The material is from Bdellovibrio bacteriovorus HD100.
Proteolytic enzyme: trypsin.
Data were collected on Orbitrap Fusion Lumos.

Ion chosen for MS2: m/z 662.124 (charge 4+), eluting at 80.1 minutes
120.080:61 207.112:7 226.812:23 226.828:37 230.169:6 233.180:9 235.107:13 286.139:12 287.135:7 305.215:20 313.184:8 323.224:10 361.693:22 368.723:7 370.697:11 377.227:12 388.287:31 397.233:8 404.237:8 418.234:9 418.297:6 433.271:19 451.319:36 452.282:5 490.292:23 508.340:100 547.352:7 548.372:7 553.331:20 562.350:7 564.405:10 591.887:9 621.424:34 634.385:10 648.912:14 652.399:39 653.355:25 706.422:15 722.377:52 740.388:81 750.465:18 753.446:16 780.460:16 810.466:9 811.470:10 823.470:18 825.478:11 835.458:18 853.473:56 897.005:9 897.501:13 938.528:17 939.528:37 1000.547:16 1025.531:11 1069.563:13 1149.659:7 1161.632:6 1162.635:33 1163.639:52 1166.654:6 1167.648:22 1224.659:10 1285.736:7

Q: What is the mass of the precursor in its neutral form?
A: First m/z − 1.00728, then × 4: 2644.467 Da.

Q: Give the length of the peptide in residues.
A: Its length is 15 residues.

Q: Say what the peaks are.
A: y1 +K(+304.21) (451.32); y2 +G (508.34); y3 +I (621.42); y4 +E (750.47); y5++ +K(+304.21) (591.89); y6++ +N (648.91); y7++ +D (706.42); y9++ +SF (823.47); y10++ +F (897.01); b1 +(+304.21)-Q (433.27); b2 +G (490.29); b3 +Y (653.36); b4 +S (740.39); b5 +L (853.47); b6 +F (1000.55); b13++ (1069.56); b4-H2O (722.38); b5-H2O (835.46); a5 (825.48); internal-FS-CO (207.11); internal-FS (235.11); internal-NK(+304.21) (547.35); internal-K(+304.21)E (562.35); imm. F (120.08); tag ion (305.22); y10++ isotope (897.50)

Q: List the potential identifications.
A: (+304.21)-QGYSLFSFDNK(+304.21)EIGK(+304.21)
ID confidence: high, 99%

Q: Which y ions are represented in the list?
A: y1, y2, y3, y4, y5, y6, y7, y9 and y10.

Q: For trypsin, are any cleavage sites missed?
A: 1 altogether: after K11.

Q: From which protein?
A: Aminomethyltransferase (gcvT, Q6MQ03), residues 295 to 309.

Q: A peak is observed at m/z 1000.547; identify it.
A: The signal at m/z 1000.547 is annotated b6: the first 6 residues (QGYSLF), charge 1+.